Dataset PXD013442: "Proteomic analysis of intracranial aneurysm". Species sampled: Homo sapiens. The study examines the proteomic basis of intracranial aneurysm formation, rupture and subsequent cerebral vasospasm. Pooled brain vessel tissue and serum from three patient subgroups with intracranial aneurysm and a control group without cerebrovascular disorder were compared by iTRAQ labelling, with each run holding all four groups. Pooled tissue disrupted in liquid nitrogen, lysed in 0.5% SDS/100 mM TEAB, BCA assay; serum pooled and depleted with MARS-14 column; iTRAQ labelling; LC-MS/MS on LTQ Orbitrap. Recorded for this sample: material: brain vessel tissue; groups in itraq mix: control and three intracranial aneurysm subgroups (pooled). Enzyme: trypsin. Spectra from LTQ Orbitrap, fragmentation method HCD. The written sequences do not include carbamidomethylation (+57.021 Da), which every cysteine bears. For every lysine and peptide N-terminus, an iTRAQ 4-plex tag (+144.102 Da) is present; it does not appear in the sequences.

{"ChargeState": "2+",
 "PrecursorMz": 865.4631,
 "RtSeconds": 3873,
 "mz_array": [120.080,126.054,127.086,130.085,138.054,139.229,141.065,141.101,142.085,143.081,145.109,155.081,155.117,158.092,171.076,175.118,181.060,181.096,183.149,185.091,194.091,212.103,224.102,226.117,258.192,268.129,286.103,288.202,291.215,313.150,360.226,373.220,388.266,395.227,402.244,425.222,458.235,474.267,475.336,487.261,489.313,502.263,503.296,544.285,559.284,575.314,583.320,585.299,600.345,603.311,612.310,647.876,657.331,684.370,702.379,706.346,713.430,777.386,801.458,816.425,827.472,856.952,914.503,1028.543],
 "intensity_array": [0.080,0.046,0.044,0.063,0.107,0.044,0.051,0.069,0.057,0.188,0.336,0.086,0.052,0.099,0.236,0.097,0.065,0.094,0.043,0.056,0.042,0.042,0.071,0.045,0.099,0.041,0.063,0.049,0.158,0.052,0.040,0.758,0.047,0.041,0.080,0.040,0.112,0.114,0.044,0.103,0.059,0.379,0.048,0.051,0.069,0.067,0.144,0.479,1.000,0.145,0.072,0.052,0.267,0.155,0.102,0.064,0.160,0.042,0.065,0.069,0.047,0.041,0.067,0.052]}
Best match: IDETVNSNIPTNLR
Match confidence: 99%
Runners-up: none in contention
Mods: only the fixed ones
Chemical formula: C70[13C]3H124N21[15N]O26
Monoisotopic mass: 1728.9128 Da
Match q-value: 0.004
Protein: Fibrinogen beta chain (FGB, P02675)
Organism: Homo sapiens
Measured neutral mass: 1728.912 Da
Residues whose order the peaks leave open: none
Matched peaks: whole tag = 145.109, y1-NH3+ = 158.092, y1+ = 175.118, b1+ = 258.192, y2+ = 288.202, internal-PTN = 313.150, b2+ = 373.220, y3+ = 402.244, a3+ = 474.267, b3+ = 502.263, y4+ = 503.296, a4+ = 575.314, y5-NH3+ = 583.320, b4-H2O+ = 585.299, y5+ = 600.345, b4+ = 603.311, b5-H2O+ = 684.370, b5+ = 702.379, y6+ = 713.430, b6+ = 816.425, y7+ = 827.472, precursor-NH3++ = 856.952, y8+ = 914.503, y9+ = 1028.543